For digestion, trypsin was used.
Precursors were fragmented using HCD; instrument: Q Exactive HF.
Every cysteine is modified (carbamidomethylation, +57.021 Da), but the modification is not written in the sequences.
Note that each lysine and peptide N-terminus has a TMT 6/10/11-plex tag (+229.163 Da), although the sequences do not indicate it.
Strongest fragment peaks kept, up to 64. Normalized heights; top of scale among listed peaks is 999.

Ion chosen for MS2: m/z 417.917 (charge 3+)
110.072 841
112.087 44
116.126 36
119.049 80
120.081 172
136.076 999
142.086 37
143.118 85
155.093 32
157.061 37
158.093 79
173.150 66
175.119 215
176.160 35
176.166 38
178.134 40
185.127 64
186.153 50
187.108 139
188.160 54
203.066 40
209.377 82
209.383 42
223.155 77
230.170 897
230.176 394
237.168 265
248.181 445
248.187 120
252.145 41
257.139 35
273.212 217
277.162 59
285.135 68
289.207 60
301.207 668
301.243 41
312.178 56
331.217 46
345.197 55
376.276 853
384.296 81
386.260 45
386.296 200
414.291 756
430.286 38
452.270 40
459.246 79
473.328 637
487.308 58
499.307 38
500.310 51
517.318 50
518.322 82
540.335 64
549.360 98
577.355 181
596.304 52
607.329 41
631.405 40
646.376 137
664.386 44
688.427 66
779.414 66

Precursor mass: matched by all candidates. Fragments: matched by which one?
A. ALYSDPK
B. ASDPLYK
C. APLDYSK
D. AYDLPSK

A, i.e. ALYSDPK. Matched b and y ions per candidate: 8 for A, 2 for B, 2 for C and 2 for D.

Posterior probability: 98%
Labelled peaks:
376.28,y1 +K
473.33,y2 +P
237.17,y2++
301.21,b1 +A
414.29,b2 +L
577.36,b3 +Y
664.39,b4 +S
779.41,b5 +D
646.38,b4-H2O
273.21,a1
386.30,a2
549.36,a3
203.07,SD internal
136.08,imm. Y
230.17,cleaved tag